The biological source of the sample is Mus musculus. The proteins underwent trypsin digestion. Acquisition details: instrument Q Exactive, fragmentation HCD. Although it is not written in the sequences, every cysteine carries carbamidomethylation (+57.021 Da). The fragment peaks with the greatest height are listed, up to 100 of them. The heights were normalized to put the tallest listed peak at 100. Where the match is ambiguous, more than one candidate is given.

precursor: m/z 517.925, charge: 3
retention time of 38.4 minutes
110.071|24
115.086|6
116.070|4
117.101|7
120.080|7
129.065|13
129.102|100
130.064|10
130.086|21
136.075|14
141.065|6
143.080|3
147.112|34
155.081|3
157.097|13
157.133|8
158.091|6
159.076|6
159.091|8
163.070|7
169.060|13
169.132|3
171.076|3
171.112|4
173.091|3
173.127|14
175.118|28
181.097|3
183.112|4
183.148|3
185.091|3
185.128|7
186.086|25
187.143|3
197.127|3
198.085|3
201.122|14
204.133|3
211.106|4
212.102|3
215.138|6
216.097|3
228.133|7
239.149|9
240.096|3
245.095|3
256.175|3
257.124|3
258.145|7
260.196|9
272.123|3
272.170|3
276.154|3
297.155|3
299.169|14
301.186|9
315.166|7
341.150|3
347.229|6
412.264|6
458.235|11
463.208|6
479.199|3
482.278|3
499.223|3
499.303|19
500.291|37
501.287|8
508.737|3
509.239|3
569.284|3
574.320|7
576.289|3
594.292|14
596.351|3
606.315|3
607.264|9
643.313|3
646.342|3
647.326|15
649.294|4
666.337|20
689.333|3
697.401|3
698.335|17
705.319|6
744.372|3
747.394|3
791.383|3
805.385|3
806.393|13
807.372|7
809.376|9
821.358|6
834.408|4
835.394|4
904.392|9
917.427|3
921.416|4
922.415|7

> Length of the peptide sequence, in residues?
14 residues long.

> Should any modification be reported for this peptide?
Yes, record oxidation on M7.

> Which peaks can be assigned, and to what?
129.102 a2
130.086 y1-NH3
147.112 y1
157.097 b2
260.196 y2
347.229 y3
412.264 b4
576.289 y5-H2O
594.292 y5
596.351 b6
666.337 y12-CH4SO++
689.333 y12-H2O++
698.335 y12++
705.319 y6-NH3
791.383 y7-H2O
809.376 y7

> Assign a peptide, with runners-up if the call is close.
GVVRPSM[Oxidation]SQCSSLK - confident

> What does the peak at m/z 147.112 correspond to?
You are looking at y1 at m/z 147.112, which corresponds to the last residue (K), charge 1+.

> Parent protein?
IQ motif and SEC7 domain-containing protein 1 (Iqsec1, Q8R0S2), residues 879 to 892.